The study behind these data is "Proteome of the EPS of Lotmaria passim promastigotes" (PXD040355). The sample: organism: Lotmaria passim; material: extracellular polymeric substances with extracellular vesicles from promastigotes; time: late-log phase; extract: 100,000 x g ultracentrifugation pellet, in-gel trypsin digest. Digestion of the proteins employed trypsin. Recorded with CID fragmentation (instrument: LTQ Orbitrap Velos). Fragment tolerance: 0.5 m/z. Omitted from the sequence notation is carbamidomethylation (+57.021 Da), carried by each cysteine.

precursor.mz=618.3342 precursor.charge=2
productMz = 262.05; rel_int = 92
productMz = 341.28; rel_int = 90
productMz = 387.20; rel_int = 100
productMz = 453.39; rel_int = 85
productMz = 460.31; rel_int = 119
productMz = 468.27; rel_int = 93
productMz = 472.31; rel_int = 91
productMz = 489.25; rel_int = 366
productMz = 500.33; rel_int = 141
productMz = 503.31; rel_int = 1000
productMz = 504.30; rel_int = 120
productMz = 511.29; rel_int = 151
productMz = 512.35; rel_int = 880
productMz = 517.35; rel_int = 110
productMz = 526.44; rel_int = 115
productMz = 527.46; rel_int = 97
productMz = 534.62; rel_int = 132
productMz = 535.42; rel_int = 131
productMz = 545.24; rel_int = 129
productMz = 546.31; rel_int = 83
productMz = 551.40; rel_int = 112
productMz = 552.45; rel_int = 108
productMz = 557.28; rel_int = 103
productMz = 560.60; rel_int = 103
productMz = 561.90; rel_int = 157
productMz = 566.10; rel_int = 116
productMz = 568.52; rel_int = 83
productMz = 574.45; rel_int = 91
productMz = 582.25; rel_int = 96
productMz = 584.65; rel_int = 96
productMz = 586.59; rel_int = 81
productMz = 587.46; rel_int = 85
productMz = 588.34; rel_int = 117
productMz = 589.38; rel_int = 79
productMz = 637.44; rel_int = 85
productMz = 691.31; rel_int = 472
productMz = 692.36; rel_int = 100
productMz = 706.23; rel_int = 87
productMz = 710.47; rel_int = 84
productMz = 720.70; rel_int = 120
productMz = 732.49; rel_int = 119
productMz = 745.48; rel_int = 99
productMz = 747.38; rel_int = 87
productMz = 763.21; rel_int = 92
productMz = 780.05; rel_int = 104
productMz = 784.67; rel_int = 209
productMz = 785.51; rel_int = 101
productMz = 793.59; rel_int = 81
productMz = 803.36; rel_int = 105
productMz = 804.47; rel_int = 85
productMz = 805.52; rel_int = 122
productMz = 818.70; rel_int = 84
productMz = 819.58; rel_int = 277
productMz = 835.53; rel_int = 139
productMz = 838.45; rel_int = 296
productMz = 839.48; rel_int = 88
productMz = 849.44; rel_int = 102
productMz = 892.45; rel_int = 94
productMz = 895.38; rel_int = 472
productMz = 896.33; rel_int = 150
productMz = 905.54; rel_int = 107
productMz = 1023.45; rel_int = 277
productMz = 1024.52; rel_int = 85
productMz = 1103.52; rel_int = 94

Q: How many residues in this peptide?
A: Residues: 11.

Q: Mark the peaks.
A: y2+ at 262.05; b3+ at 341.28; y4+ at 489.25; y9-H2O++ at 503.31; y9++ at 512.35; b5+ at 545.24; y10++ at 561.90; y6+ at 691.31; y6+ iso1 at 692.36; b7+ at 747.38; y7+ at 838.45; y7+ iso1 at 839.48; y8+ at 895.38; y8+ iso1 at 896.33; y9+ at 1023.45; y9+ iso1 at 1024.52

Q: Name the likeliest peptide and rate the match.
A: LVQGFAMNLSR [0.99]